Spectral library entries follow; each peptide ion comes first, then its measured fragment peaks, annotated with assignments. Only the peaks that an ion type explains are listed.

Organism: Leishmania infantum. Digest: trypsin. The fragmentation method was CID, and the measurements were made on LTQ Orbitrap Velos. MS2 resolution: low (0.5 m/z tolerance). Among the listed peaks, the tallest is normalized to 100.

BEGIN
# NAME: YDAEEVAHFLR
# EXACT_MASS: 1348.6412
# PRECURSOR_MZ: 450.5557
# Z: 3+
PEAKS
mz=279.20 rel=16 ann=b2
mz=350.27 rel=3 ann=b3
mz=371.77 rel=5 ann=y6²⁺
mz=436.45 rel=14 ann=y7²⁺
mz=500.90 rel=13 ann=y8²⁺
mz=536.42 rel=100 ann=y9²⁺
mz=594.01 rel=35 ann=y10²⁺
END
P(correct): 0.99

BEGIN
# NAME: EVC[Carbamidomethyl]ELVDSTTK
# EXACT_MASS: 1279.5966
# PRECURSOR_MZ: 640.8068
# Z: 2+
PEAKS
mz=436.32 rel=17 ann=y4
mz=499.98 rel=38 ann=b4-H2O
mz=551.17 rel=100 ann=y5
mz=552.21 rel=30 ann=y5 M+1
mz=650.36 rel=57 ann=y6
mz=651.34 rel=18 ann=y6 M+1
mz=712.32 rel=39 ann=b6-H2O
mz=713.47 rel=21 ann=b6-H2O M+1
mz=763.50 rel=33 ann=y7
mz=764.56 rel=16 ann=y7 M+1
END
P(correct): 0.99